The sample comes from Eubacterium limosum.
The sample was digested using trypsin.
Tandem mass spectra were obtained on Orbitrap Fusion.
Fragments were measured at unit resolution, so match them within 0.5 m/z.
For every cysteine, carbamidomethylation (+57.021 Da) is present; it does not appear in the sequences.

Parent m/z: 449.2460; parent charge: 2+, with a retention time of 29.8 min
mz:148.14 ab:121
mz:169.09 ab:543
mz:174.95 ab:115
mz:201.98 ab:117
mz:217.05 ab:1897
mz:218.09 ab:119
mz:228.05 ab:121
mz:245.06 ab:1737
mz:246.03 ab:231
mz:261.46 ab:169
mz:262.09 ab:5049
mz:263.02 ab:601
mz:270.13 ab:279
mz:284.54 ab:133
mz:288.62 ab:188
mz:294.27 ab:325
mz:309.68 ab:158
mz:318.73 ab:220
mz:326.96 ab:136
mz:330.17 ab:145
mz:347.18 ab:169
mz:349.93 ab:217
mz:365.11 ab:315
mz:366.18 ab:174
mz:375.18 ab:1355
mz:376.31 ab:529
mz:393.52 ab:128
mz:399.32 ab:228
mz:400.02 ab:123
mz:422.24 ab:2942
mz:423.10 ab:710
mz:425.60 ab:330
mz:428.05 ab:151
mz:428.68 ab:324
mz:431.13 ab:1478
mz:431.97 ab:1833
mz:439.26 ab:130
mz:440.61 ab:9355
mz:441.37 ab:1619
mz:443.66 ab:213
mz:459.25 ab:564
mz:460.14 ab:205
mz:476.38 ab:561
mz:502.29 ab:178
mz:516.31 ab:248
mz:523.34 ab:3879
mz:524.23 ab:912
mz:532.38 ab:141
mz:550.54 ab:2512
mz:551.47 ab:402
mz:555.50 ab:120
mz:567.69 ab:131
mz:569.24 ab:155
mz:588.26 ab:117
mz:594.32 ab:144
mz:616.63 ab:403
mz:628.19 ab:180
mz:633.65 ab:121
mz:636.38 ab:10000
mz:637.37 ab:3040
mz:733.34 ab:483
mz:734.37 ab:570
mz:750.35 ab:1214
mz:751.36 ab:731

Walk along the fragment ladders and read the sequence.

Neutral mass 896.477 Da (precursor m/z 449.2460, 2+).

The y series is read from the C-terminus and starts from water plus a proton (19.018):
y2 294.27: +275.25 = a gap that may be C(+57.02) + D, or F + K/Q, or K/Q + M(+15.99) (this step gives no order)
y3 365.11: +70.84 = A
y4 422.24: +57.13 = G
y5 523.34: +101.10 = T
y6 636.38: +113.04 = L/I
y7 750.35: +113.97 = N
From the final y ion to the whole peptide (MH+): 147.13 = F

b ladder as read from the N-terminus, with a proton (1.007) as the base:
b2 262.09: +261.08 = a gap that may be C(+57.02) + T, or F + N, or M(+15.99) + N (this step gives no order)
b3 375.18: +113.09 = L/I
b4 476.38: +101.20 = T
b ion 751.36: +274.98 = a gap that may be C(+57.02) + D, or F + K/Q, or K/Q + M(+15.99) (this step gives no order)
MH+ minus water minus the last b ion: 128.11 = K/Q

Given the precursor mass, the b ion at 751.36 and the y ion at 294.27 break bonds that are 147.14 apart: F

With a calculated mass of 896.476 Da, FNLTGAFK is the matched peptide. The ladders do not distinguish L from I or K from Q.

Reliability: high
Annotated peaks: 294.27 y2 | 365.11 y3 | 422.24 y4 | 523.34 y5 | 636.38 y6 | 318.73 y6^2 | 750.35 y7 | 262.09 b2 | 375.18 b3 | 476.38 b4 | 751.36 b7 | 245.06 b2-17 | 459.25 b4-17 | 516.31 b5-17 | 734.37 b7-17 | 440.61 p-18^2 | 423.10 y4 M+1 | 460.14 b4-17 M+1 | 524.23 y5 M+1 | 637.37 y6 M+1